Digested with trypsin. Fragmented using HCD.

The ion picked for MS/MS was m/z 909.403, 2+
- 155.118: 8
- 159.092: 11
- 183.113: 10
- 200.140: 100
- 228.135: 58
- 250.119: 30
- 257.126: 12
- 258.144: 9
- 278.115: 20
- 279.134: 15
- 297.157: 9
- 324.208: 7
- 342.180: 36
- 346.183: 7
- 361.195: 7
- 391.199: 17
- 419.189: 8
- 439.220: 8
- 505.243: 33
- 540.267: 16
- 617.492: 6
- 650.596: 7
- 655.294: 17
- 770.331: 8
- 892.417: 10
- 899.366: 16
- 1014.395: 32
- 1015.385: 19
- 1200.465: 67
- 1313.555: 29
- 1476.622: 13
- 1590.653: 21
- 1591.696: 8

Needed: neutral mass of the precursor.
Result 1816.791 Da; calc: (m/z − 1.00728) × 2.

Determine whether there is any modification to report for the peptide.
No modifications to list.

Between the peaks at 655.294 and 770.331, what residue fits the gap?
Difference 115.037, in line with aspartate (D) (residue mass 115.027).

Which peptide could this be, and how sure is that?
NINYIWDEDDTYEK
Certainty: high

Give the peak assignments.
159.09: Imm-W, 200.14: a(2), 228.14: b(2), 250.12: internal-NY-CO, 258.14: y(2)-H2O, 278.12: internal-NY, 342.18: b(3), 391.20: internal-INY, 439.22: y(3), 505.24: b(4), 540.27: y(4), 655.29: y(5), 770.33: y(6), 899.37: y(7), 1014.40: y(8), 1200.47: y(9), 1313.56: y(10), 1476.62: y(11), 1590.65: y(12)

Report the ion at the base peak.
m/z 200.140 is identified as a(2), representing the first 2 residues (NI), charge 1+, minus CO.